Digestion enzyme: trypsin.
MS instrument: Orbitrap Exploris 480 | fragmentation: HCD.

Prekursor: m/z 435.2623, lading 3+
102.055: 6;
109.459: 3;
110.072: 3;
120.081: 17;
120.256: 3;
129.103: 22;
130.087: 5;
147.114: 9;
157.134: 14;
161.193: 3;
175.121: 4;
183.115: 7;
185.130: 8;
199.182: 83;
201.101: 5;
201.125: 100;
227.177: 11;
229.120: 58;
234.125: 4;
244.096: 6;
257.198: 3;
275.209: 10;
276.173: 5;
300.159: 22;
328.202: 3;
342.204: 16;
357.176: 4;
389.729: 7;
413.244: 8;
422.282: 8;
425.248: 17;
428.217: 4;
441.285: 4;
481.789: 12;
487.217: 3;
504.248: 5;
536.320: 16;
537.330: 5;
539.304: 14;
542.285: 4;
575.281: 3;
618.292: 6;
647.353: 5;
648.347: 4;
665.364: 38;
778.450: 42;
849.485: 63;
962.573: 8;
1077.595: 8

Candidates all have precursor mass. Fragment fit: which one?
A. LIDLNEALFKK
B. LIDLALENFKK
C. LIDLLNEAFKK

B, sequence LIDLALENFKK. A count of matched b and y ions gives 11 for A, 15 for B and 11 for C.

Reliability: high
Explained peaks: 102.06 (imm E); 120.08 (imm F); 129.10 (y1-H2O); 130.09 (y1-NH3); 147.11 (y1); 157.13 (int. LA-CO); 185.13 (int. LA); 199.18 (a2); 201.13 (int. ID-CO); 227.18 (b2); 229.12 (int. ID); 244.10 (int. EN); 257.20 (y2-H2O); 275.21 (y2); 276.17 (int. FK); 300.16 (int. DLA); 342.20 (b3); 357.18 (int. LEN); 389.73 (y6(2+)); 413.24 (int. IDLA); 422.28 (y3); 425.25 (y7(2+)); 428.22 (int. ALEN); 481.79 (y8(2+)); 504.25 (int. LENF); 536.32 (y4); 539.30 (y9(2+)); 647.35 (y5-H2O); 665.36 (y5); 778.45 (y6); 849.49 (y7); 962.57 (y8); 1077.60 (y9)